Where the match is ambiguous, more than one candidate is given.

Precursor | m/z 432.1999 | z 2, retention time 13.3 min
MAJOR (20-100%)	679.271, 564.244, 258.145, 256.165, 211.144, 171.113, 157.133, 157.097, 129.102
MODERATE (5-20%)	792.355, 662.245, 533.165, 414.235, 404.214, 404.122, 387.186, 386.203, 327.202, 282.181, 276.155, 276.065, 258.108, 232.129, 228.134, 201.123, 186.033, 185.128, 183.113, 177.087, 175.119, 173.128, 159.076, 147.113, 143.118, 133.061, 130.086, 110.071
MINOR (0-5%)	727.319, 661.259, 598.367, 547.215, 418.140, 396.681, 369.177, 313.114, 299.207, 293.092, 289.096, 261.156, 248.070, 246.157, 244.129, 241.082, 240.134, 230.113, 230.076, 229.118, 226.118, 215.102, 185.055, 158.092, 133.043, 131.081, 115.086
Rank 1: ALDC[Carbamidomethyl]QEK
Assignment confidence: confident, 99%
Could also be: -
Elemental formula: C34H58N10O14S | Error: -0.3 ppm | Explained intensity: 48% | Protein: Regulator of G-protein signaling 9 (RGS9, O46469) | Protein positions: 179-185 | Taxon: Bos taurus | Residues whose order the peaks leave open: none
Identified fragments: 157.133 is a2 | 679.271 is y5 | 129.102 is y1-H2O | 564.244 is y4 | 258.145 is y2-H2O | 185.128 is b2 | 276.155 is y2 | 147.113 is y1 | 792.355 is y6 | 387.186 is y3-NH3 | 130.086 is y1-NH3 | 404.122 is internal DC[Carbamidomethyl]Q | 662.245 is y5-NH3 | 386.203 is y3-H2O | 533.165 is internal DC[Carbamidomethyl]QE | 404.214 is y3 | 418.140 is internal C[Carbamidomethyl]QE | 661.259 is y5-H2O | 133.043 is immonium C(cam) | 547.215 is y4-NH3 | 396.681 is y6 2+

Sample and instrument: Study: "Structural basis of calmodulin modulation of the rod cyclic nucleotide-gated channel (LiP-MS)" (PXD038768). The origin of the sample is Bos taurus. Limited proteolysis coupled to mass spectrometry (LiP-MS) was used to map structural changes in the rod cyclic nucleotide-gated channel when it binds calmodulin, directly in native bovine rod outer segment membranes. Membrane suspensions were incubated with increasing amounts of calmodulin (0-3 ug) and briefly digested with proteinase K (LiP), or mock-treated with water as trypsin-only controls, in quadruplicates. Sample conditions: material: rod outer segment membranes. For digestion, trypsin was used. Precursors were fragmented using HCD; instrument: Orbitrap Exploris 480.